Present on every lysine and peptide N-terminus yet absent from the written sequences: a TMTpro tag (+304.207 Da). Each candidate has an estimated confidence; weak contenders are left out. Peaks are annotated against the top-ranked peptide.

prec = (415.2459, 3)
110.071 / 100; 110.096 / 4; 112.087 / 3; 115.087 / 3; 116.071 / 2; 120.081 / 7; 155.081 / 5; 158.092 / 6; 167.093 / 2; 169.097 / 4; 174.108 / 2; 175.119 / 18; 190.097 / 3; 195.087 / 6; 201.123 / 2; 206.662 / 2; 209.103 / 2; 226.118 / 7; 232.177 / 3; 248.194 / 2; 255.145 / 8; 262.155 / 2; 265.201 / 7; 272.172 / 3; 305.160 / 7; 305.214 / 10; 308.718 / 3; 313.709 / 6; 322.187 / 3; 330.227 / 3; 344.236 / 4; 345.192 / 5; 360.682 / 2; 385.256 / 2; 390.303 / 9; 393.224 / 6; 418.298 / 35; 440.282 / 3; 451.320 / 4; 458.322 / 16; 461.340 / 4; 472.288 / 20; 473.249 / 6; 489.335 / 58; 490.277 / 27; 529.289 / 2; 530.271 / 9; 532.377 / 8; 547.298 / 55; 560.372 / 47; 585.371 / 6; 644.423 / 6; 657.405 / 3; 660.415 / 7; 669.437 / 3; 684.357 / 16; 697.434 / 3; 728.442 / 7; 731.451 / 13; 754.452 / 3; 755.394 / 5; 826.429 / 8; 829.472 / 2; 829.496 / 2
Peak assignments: 110.071 [imm(H)], 112.087 [imm(R-NH3)], 120.081 [imm(F)], 155.081 [int(GP)], 158.092 [y1-NH3], 167.093 [int(HG-CO)], 169.097 [int(PA)], 175.119 [y1], 195.087 [int(HG)], 209.103 [int(AH)], 226.118 [int(GPA)], 305.160 [y2-NH3], 305.214 [intact tag], 322.187 [y2], 390.303 [a1], 393.224 [y3], 418.298 [b1], 461.340 [a2], 473.249 [y4-NH3], 489.335 [b2], 490.277 [y4], 530.271 [y5-NH3], 532.377 [a3], 547.298 [y5], 560.372 [b3], 669.437 [a4], 684.357 [y6], 697.434 [b4], 754.452 [b5], 755.394 [y7], 826.429 [y8]
Sequence: LAAHGPAFR
Chance of being right: 99%
Lower-ranked matches: none
Mods: only the fixed ones | Theoretical neutral mass: 1242.7158 Da | Precursor mass error: +0.1 ppm | Explained intensity: 75% | Backbone bonds with an ion: 8 of 8 | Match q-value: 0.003 | From protein: Bis(5'-adenosyl)-triphosphatase enpp4 (Enpp4, Q8BTJ4) | Species: Mus musculus | Precursor neutral mass: 1242.716 Da | Order taken from the database: none

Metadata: Sample species: Mus musculus. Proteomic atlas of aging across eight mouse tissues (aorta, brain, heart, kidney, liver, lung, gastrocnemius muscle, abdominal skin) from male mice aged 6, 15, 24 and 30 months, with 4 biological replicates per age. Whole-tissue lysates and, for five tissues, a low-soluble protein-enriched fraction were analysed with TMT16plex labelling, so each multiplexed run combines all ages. Conditions of this sample: strain: C57BL/6J; genotype: wild type; mixed in run: ages 6, 15, 24 and 30 months. Enzyme used for proteolysis: trypsin. The spectra were recorded on Orbitrap Fusion Lumos.